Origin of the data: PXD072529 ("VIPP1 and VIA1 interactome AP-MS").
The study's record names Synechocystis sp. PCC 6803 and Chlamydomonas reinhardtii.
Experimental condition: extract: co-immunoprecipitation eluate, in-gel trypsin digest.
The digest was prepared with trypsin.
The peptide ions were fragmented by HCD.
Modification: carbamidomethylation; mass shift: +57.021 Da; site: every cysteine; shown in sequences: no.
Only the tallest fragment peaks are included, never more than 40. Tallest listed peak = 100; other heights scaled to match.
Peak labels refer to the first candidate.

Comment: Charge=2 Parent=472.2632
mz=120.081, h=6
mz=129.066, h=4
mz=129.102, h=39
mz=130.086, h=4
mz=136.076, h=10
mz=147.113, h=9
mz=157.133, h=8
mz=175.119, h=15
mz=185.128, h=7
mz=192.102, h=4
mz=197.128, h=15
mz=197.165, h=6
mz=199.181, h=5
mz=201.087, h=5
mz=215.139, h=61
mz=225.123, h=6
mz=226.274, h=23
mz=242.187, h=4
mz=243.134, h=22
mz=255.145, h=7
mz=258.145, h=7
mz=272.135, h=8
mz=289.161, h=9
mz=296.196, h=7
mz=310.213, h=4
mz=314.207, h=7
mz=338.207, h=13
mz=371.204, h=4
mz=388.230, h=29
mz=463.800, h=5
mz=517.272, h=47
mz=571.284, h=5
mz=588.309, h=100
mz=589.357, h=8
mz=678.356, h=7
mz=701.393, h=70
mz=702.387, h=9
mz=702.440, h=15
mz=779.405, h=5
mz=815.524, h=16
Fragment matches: {"y5": 588.31, "y6": 701.39, "a2": 215.14, "y4": 517.27, "y3": 388.23, "b2": 243.13, "y1": 175.12, "b3-H2O": 338.21, "y2": 289.16, "LA-CO internal": 157.13, "y2-NH3": 272.14, "LA internal": 185.13, "b2-H2O": 225.12, "AE internal": 201.09, "y5-NH3": 571.28, "y3-NH3": 371.20}
Putative IDs:
- ELLAEVNR	99%
Elemental formula: C40H70N12O14; Calculated mass: 942.5134 Da; Share of listed intensity explained: 65%; Bond coverage: 6 of 7; Protein's organism: Chlamydomonas reinhardtii; Observed mass: 942.512 Da; Stretches of unproven order: E1-L2